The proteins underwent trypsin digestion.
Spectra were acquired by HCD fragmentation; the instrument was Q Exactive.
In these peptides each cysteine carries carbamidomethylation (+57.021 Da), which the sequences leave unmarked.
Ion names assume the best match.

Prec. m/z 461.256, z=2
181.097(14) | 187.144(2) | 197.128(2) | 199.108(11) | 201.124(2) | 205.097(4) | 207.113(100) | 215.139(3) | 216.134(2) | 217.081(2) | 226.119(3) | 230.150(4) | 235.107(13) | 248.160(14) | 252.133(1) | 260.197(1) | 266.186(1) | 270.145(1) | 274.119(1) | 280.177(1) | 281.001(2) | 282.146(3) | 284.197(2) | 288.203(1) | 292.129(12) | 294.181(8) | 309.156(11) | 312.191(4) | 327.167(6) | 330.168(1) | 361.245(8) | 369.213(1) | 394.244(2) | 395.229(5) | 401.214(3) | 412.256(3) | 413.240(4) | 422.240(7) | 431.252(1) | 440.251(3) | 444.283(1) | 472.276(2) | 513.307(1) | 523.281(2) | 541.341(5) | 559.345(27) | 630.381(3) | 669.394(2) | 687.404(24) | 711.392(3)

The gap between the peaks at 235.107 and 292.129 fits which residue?
The observed gap, 57.022, agrees with the residue mass of glycine (G), 57.021.

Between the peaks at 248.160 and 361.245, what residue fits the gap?
The observed gap, 113.085, agrees with the residue mass of leucine or isoleucine (L/I), 113.084.

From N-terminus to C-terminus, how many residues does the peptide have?
Residue count: 9.

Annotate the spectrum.
y2 +TK at 248.160, y3 +I at 361.245, y5 +PT at 559.345, y5++ at 280.177, y6 +A at 630.381, y7 +G at 687.404, b2 +SF at 235.107, b3 +G at 292.129, y2-H2O at 230.150, y4-H2O at 444.283, y7-H2O at 669.394, b3-H2O at 274.119, a2 at 207.113, internal-PT-H2O at 181.097, internal-TI-CO at 187.144, internal-TI-H2O at 197.128, internal-PT at 199.108, internal-FG at 205.097, internal-TI at 215.139, internal-GAP at 226.119, internal-APT-H2O at 252.133, internal-APT at 270.145, internal-PTI-H2O at 294.181, internal-PTI at 312.191, internal-GAPT at 327.167, internal-PTIT at 413.240

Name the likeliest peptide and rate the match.
SFGAPTITK - confident

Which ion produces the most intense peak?
Ion: a2. m/z: 207.113. Corresponds to the first 2 residues (SF), charge 1+, minus CO.